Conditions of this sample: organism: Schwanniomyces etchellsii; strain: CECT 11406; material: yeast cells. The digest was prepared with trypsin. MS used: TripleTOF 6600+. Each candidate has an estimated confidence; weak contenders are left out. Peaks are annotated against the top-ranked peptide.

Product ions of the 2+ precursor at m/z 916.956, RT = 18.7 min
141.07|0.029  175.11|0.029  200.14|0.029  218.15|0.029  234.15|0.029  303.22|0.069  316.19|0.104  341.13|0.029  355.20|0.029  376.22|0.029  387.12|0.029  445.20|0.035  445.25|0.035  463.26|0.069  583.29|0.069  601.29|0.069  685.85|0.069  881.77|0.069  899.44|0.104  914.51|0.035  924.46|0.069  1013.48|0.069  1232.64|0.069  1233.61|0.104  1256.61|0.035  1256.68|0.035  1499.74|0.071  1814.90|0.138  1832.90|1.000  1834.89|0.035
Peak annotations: [(316.19, "y3"), (463.26, "y4"), (1232.64, "y11"), (601.29, "b7"), (1013.48, "b11"), (1256.61, "b13"), (445.25, "y4-H2O"), (583.29, "b7-H2O"), (1499.74, "b15-H2O"), (1832.90, "parent")]
Best match: EGAGSAKPTVDDKNFPSL
Probability: 0.90
Mods: none; Monoisotopic mass: 1831.8952 Da; Backbone bonds with an ion: 5 of 17; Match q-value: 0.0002; Observed mass: 1831.897 Da; Order taken from the database: E1-K7, P8-D11, D12-K13, P16-L18